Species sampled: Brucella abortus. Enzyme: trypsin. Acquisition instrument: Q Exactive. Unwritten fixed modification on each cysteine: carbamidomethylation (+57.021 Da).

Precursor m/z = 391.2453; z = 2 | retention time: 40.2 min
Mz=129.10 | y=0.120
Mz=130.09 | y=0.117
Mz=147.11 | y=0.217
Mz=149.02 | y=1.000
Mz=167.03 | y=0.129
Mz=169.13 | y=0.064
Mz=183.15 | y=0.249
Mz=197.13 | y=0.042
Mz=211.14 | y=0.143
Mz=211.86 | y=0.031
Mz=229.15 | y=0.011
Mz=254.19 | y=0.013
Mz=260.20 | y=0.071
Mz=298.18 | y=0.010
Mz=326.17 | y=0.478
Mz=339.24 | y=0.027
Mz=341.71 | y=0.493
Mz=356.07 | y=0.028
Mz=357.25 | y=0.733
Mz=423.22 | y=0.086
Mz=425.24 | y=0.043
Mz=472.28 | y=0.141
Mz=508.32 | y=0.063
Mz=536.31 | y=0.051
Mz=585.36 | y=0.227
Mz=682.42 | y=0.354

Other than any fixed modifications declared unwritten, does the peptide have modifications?
No modification to report.

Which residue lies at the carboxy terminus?
Lysine, written K.

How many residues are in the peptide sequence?
The peptide has 7 residues.

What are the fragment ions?
y1 +K (147.11) | y2 +L (260.20) | y3 +P (357.25) | y4 +D (472.28) | y5 +L (585.36) | y6 +P (682.42) | y6^2+ (341.71) | b2 +VP (197.13) | b4 +LD (425.24) | y1-H2O (129.10) | y1-NH3 (130.09) | y3-H2O (339.24) | a2 (169.13) | internal PL-CO (183.15) | internal PL (211.14) | internal PLD (326.17) | internal PLDP (423.22) | internal PLDPL (536.31)

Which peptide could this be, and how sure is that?
VPLDPLK [almost certain, 99%]

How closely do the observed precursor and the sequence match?
Calculated m/z 391.2445 implies an error of +1.9 ppm.

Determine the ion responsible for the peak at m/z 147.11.
m/z 147.11 is y1: the last residue (K), charge 1+.

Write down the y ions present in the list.
y1, y2, y3, y4, y5 and y6.

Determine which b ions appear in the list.
b2 and b4.